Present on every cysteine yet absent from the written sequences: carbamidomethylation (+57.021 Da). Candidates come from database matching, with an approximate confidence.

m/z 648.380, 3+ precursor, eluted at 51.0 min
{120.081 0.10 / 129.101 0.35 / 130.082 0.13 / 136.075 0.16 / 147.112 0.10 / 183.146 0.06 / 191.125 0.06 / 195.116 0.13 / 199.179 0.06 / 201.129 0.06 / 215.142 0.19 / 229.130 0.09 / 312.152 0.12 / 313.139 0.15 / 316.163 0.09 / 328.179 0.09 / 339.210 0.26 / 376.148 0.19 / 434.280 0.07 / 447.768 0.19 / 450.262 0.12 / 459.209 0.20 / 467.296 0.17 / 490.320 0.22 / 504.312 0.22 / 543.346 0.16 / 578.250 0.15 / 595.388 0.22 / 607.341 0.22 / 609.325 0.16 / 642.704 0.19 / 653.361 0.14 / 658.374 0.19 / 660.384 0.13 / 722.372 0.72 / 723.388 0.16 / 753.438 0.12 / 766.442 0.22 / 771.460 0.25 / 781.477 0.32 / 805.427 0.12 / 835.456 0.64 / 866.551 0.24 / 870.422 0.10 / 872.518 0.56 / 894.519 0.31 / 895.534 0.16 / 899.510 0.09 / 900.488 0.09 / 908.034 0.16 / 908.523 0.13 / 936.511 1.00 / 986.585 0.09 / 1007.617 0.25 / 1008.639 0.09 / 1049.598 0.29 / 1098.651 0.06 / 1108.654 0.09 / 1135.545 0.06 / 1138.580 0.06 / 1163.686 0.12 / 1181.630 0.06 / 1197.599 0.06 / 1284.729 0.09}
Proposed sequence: KPLQKGEILTLDM(ox)LTVK (almost certain)
PTMs: oxidation on M13
Explained intensity: 50%
Backbone bonds with an ion: 9 of 16
Neutral mass: 1942.118 Da
Stretches of unproven order: P2-Q4, G6-I8, M13-V16
Explained peaks: 936.511: y_8+, 722.372: y_6+, 835.456: y_7+, 129.101: y_1-H2O+, 1049.598: y_9+, 771.460: y_7-CH4SO+, 1007.617: b_9+, 504.312: b_9++, 595.388: b_5+, 607.341: y_5+, 658.374: y_6-CH4SO+, 447.768: b_8++, 642.704: prec-NH3+++, 467.296: b_4+, 543.346: y_5-CH4SO+, 908.034: y_16++, 653.361: int. PLQKGE, 660.384: b_12-NH3++, 450.262: b_4-NH3+, 147.112: y_1+, 899.510: y_16-NH3++, 1108.654: b_10+, 1284.729: y_12-CH4SO+

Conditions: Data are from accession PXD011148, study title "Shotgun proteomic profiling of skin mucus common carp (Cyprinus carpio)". The specimen is from Cyprinus carpio. Conditions of this sample: material: skin mucus; treatment: Ichthyophthirius multifiliis exposure by cohabitation; time: 9 days post-exposure; group: exposed 9 days. The protease used was trypsin. These spectra were measured on TripleTOF 5600.